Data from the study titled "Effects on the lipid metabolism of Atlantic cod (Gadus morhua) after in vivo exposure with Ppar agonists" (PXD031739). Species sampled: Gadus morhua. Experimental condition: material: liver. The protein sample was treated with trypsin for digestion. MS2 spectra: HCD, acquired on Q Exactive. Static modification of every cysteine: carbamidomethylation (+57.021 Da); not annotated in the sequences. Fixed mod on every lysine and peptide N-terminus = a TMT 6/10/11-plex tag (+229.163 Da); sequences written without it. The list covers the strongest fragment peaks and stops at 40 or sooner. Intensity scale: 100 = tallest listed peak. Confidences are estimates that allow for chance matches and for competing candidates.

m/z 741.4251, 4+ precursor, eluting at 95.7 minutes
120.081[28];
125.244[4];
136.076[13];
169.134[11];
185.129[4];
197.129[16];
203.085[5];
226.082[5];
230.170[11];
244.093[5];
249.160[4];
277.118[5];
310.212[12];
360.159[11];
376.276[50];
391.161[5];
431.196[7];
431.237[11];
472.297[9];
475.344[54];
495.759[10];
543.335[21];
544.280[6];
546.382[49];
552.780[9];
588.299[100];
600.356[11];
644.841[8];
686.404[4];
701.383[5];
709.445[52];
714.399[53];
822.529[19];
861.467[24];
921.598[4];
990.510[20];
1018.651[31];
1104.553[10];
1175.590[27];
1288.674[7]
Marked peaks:
mz,ion
376.28,y1 +K
475.34,y2 +V
546.38,y3 +A
709.45,y4 +Y
822.53,y5 +I
921.60,y6 +V
1018.65,y7 +P
472.30,b2 +EL
543.34,b3 +A
600.36,b4 +G
714.40,b5 +N
861.47,b6 +F
990.51,b7 +E
1104.55,b8 +N
1175.59,b9 +A
1288.67,b10 +I
686.40,a5
169.13,PV-28 internal
185.13,LA internal
197.13,PV internal
203.09,AM internal
226.08,EN-18 internal
244.09,EN internal
277.12,FE internal
310.21,LPV internal
360.16,MLD internal
391.16,NFE internal
431.20,AMLD internal
120.08,immonium F
136.08,immonium Y
230.17,intact tag
Putative IDs:
- ELAGNFENAILAMLDLPVIYAVK 99%
Elemental formula: C132[13C]8H226N28[15N]2O37S | Calculated mass: 2961.6655 Da | Precursor error: +2.0 ppm | Explained intensity: 79% | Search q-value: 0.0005 | Protein: Annexin (anxa13, A0A8C4ZML9) | Protein's organism: Gadus morhua | Residues the ladder does not order: E1-L2, L11-L16